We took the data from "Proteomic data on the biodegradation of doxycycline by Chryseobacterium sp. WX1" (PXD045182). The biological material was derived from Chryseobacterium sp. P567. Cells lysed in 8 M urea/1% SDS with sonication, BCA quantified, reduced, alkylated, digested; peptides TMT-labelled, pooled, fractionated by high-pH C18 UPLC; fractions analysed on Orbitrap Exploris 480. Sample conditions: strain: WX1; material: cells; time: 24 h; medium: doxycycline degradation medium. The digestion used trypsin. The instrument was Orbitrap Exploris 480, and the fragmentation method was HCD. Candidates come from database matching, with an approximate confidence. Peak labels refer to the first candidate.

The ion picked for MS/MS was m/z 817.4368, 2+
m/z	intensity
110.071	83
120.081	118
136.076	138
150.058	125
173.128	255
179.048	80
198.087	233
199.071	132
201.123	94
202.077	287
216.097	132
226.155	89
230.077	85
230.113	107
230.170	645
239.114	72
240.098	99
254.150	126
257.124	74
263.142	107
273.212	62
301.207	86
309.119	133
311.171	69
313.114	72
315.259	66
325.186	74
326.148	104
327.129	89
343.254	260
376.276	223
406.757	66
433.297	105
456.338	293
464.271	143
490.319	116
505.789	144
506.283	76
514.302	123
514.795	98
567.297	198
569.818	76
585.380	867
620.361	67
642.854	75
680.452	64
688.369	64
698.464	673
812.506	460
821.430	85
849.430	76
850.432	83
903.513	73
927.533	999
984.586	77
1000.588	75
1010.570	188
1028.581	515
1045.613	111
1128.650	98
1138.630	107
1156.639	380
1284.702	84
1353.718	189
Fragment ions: {"y1": 150.058, "y2": 263.142, "b1": 343.254, "b2": 456.338, "b3": 585.380, "b4": 698.464, "b5": 812.506, "b6": 927.533, "b7": 1028.581, "b8": 1156.639, "b9": 1284.702, "b4-H2O": 680.452, "b7-H2O": 1010.570, "b8-H2O": 1138.630, "b10-H2O": 1353.718, "a1": 315.259, "a7": 1000.588, "a8": 1128.650, "internal SI-CO": 173.128, "internal QS-H2O": 198.087, "internal SI": 201.123, "internal QS": 216.097, "internal ND": 230.077, "internal TQ": 230.113, "internal QQ": 257.124, "intact tag": 230.170}
Peptide: [TMT6plex]-ILELNDTQQSIM (confidence 99%)
Molecular formula: C67[13C]4H121N16[15N]O24S
Precursor error: -0.3 ppm
Explained intensity: 64%
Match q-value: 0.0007
Specificity: one end was not made by the enzyme
Stretches of unproven order: none